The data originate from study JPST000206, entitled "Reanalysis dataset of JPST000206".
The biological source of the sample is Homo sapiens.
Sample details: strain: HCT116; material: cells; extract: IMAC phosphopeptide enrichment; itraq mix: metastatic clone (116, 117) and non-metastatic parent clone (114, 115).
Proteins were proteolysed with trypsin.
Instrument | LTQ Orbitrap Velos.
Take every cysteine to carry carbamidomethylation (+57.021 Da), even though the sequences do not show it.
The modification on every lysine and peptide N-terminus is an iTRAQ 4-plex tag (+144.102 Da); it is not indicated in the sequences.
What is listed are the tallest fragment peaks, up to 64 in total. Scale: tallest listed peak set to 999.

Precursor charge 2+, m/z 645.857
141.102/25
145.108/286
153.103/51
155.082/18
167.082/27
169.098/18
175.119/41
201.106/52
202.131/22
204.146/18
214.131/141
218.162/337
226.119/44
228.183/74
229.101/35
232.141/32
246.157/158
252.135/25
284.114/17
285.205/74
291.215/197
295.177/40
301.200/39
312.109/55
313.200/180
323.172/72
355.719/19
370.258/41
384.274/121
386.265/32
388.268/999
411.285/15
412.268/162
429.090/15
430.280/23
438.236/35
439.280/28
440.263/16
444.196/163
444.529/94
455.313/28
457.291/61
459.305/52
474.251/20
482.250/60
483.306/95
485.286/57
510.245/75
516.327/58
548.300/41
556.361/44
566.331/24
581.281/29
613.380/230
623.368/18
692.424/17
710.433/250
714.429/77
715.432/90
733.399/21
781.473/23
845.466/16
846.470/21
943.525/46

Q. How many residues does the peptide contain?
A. Residues: 10.

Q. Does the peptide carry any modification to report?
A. Yes. Reportable: phosphorylation on S1.

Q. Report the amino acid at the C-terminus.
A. Lysine [K].

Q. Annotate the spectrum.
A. [(141.102, "internal AP-CO"), (145.108, "tag ion"), (155.082, "internal PG"), (169.098, "internal AP"), (226.119, "internal PGA"), (252.135, "internal PPG"), (284.114, "a1"), (291.215, "y1"), (312.109, "b1"), (313.200, "b2-H3PO4"), (323.172, "internal APPG"), (355.719, "y6++"), (370.258, "y2-H2O"), (388.268, "y2"), (412.268, "b3-H3PO4"), (459.305, "y3"), (482.250, "a3"), (483.306, "b4-H3PO4"), (510.245, "b3"), (516.327, "y4"), (581.281, "b4"), (613.380, "y5"), (710.433, "y6"), (781.473, "y7")]

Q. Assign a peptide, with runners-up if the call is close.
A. {"S(ph)VVAPPGAPK": "99%"}